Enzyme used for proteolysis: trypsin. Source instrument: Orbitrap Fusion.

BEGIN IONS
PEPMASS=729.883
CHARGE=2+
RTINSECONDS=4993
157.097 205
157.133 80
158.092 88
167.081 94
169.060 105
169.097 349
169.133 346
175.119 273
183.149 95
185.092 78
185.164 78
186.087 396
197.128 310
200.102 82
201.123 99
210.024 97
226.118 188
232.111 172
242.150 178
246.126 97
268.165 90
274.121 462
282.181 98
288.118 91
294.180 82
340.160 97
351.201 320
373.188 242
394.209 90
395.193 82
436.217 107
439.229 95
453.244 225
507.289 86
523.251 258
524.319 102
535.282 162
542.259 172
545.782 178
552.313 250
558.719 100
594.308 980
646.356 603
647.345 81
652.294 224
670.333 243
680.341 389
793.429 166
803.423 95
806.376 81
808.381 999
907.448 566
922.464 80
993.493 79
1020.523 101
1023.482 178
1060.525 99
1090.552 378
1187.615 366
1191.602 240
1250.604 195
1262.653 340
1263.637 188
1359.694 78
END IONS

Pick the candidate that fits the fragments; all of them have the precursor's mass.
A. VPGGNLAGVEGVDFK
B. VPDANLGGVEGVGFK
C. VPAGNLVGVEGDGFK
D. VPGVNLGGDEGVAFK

Answer C: VPAGNLVGVEGDGFK. The matched b and y ions number 5 for A, 7 for B, 14 for C and 5 for D.

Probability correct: 99%
Matched peaks: 294.180: y_2, 351.201: y_3, 523.251: y_5, 652.294: y_6, 808.381: y_8, 907.448: y_9, 1020.523: y_10, 1191.602: y_12, 1359.694: y_14, 680.341: y_14++, 197.128: b_2, 268.165: b_3, 439.229: b_5, 552.313: b_6, 535.282: b_6-NH3, 1090.552: b_12-H2O, 169.133: a_2, 524.319: a_6, 226.118: PAG internal, 340.160: PAGN internal, 453.244: PAGNL internal